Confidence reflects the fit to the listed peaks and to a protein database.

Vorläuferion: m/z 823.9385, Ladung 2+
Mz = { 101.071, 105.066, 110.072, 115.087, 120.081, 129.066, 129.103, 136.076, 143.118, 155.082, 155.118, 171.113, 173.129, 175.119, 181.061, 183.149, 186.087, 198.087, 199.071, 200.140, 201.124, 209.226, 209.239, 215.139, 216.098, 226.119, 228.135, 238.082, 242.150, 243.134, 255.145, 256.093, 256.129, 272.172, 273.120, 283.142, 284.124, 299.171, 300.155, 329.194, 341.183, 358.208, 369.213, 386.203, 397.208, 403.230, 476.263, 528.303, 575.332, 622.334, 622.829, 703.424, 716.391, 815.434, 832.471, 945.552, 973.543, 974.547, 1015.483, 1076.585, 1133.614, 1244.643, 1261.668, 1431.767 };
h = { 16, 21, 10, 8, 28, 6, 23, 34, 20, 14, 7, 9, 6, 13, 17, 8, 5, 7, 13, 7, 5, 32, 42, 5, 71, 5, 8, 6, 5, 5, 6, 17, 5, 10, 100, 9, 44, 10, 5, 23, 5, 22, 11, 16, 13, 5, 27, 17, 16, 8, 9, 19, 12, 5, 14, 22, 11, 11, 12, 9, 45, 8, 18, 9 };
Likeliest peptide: SQGLQGMLEKVFGPR (99%)
PTMs: none
Elemental formula: C72H119N21O21S
Theoretical neutral mass: 1645.8610 Da
Mass error: +0.9 ppm
Intensity explained: 62%
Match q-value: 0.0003
Order not fixed by the main ion series: S1-Q2
Peak assignments: 273.120 -> b_3, 216.098 -> b_2, 1133.614 -> y_10, 120.081 -> imm(F), 476.263 -> y_4, 329.194 -> y_3, 358.208 -> a_4, 945.552 -> y_8, 143.118 -> int(GL-CO), 703.424 -> y_6, 1261.668 -> y_11, 256.093 -> b_3-NH3, 101.071 -> imm(Q), 386.203 -> b_4, 575.332 -> y_5, 832.471 -> y_7, 155.082 -> int(GP), 199.071 -> b_2-NH3, 175.119 -> y_1, 716.391 -> y_13(2+), 299.171 -> int(QGL), 272.172 -> y_2, 171.113 -> int(GL), 1076.585 -> y_9, 622.829 -> y_11-NH3(2+), 1431.767 -> y_13, 622.334 -> y_11-H2O(2+), 1244.643 -> y_11-NH3, 198.087 -> b_2-H2O, 255.145 -> y_2-NH3, 242.150 -> int(LQ), 186.087 -> int(QG), 243.134 -> int(LE), 815.434 -> precursor-NH3(2+), 215.139 -> int(LE-CO)

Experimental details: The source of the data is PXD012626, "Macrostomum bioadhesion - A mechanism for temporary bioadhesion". Organism of origin: Macrostomum lignano. Conditions of this sample: strain: DV1. Peptides were generated by digestion with trypsin. Fragmentation was carried out by HCD, with Q Exactive as the instrument.